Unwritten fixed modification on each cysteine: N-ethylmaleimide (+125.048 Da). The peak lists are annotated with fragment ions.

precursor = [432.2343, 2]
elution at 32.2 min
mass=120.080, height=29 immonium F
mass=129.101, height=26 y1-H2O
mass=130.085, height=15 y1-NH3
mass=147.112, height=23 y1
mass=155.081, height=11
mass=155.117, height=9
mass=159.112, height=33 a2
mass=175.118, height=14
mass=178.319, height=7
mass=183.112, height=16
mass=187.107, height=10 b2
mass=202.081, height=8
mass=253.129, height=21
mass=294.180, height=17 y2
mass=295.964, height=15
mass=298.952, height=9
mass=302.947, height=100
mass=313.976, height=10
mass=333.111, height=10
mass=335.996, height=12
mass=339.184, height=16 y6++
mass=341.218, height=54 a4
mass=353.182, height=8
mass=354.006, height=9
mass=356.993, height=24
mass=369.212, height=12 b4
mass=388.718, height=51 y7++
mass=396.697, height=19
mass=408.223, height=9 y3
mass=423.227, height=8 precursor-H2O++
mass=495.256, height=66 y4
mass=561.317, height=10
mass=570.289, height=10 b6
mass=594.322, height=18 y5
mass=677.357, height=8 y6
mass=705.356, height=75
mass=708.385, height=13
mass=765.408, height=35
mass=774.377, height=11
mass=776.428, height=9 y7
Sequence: SVT(-h2o)VSNFK
Estimated confidence: probable
Calculated monoisotopic mass: 862.4549 Da; Precursor mass error: -0.9 ppm; Cleavages seen: 7 of 7; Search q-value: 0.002; Measured neutral mass: 862.454 Da; Order not fixed by the main ion series: none

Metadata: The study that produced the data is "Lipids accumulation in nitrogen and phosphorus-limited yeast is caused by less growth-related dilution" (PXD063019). Species in the dataset: Yarrowia lipolytica and Rhodotorula toruloides. Sample details: strain: IFO0880; material: cells; method: label-free data-dependent acquisition, Orbitrap Fusion Lumos. The proteins had been digested by trypsin. Fragmentation type: HCD.